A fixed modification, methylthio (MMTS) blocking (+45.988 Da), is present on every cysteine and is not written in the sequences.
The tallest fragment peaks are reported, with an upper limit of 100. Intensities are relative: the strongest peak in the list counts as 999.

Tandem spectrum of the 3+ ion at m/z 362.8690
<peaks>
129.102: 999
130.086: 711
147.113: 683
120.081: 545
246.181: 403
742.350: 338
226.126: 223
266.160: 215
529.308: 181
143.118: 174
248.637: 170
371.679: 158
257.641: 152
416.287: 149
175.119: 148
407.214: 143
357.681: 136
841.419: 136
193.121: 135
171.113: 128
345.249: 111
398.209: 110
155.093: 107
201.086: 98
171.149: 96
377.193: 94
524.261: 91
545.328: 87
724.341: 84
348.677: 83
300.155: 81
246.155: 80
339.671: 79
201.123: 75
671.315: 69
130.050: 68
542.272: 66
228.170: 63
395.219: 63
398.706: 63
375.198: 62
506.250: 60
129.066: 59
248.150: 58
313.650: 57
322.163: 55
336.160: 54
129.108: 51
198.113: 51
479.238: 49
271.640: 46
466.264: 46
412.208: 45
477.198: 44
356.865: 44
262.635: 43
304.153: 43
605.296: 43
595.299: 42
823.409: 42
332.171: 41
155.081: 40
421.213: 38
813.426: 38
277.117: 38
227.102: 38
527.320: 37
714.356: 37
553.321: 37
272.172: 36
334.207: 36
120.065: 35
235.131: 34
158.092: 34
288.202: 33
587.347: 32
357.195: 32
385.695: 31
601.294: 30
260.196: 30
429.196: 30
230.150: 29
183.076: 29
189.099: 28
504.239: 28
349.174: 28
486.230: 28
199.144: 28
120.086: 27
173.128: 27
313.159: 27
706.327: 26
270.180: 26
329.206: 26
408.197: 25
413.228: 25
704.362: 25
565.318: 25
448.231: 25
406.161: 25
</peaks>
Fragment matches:
mz,ion
147.113,y1 +K
246.181,y2 +V
345.249,y3 +V
173.128,y3²⁺
416.287,y4 +A
545.328,y5 +E
266.160,b2 +HK
413.228,b3 +F
542.272,b4 +E
271.640,b4²⁺
671.315,b5 +E
336.160,b5²⁺
742.350,b6 +A
371.679,b6²⁺
841.419,b7 +V
421.213,b7²⁺
129.102,y1-H2O
130.086,y1-NH3
228.170,y2-H2O
527.320,y5-H2O
466.264,y8-H2O²⁺
248.150,b2-H2O
395.219,b3-H2O
198.113,b3-H2O²⁺
524.261,b4-H2O
262.635,b4-H2O²⁺
724.341,b6-H2O
823.409,b7-H2O
412.208,b7-H2O²⁺
714.356,a6
813.426,a7
356.865,parent-H2O³⁺
357.195,parent-NH3³⁺
143.118,internal AV-CO
171.113,internal AV
171.149,internal VV-CO
183.076,internal EA-H2O
199.144,internal VV
201.086,internal EA
270.180,internal AVV
277.117,internal FE
300.155,internal EAV
406.161,internal FEE
429.196,internal EEAV
477.198,internal FEEA
120.081,immonium F
Hits:
1. HKFEEAVVK: 0.99
Formula: C50H79N13O14
Theoretical neutral mass: 1085.5869 Da
Precursor error: -1.6 ppm
Explained intensity: 65%
Cleavages seen: 7 of 8

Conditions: The analysed material came from Marchantia polymorpha. Protease used: trypsin. Measured on Orbitrap Exploris 480 (HCD).